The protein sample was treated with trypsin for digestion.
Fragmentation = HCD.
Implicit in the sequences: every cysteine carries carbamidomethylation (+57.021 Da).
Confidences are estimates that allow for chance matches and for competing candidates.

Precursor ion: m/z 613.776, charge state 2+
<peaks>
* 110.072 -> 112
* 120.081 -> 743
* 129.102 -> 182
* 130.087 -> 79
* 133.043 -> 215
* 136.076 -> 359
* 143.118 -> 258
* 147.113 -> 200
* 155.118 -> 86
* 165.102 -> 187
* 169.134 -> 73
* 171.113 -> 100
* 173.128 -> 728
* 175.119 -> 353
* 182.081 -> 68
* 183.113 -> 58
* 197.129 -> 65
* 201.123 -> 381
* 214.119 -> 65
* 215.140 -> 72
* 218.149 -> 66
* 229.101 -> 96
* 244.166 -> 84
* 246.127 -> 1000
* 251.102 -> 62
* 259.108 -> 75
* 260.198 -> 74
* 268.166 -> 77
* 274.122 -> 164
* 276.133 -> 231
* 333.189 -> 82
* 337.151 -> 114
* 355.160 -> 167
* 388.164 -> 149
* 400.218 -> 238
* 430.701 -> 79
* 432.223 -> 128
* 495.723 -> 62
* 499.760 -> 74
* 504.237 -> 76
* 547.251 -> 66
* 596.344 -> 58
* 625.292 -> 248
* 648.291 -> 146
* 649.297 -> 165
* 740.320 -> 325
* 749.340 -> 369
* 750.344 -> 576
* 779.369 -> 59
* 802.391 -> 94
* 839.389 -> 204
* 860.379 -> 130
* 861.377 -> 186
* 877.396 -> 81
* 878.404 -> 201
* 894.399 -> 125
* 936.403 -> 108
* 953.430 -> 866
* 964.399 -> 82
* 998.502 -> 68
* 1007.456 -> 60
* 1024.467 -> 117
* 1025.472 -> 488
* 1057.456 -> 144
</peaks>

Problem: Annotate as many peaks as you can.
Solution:
  246.127 a2
  953.430 y8
  136.076 immonium Y
  175.119 y1
  740.320 y6
  625.292 y5
  133.043 a1
  839.389 y7
  274.122 b2
  388.164 b3
  936.403 y8-NH3
  333.189 y3

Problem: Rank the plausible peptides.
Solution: CINVDYESAR
Estimated confidence: 0.99
Apparently also in the isolation window: SIFQTTDQER (2+), giving b2 201.123, y5 648.291, y6 749.340, y7 877.396, y8 1024.467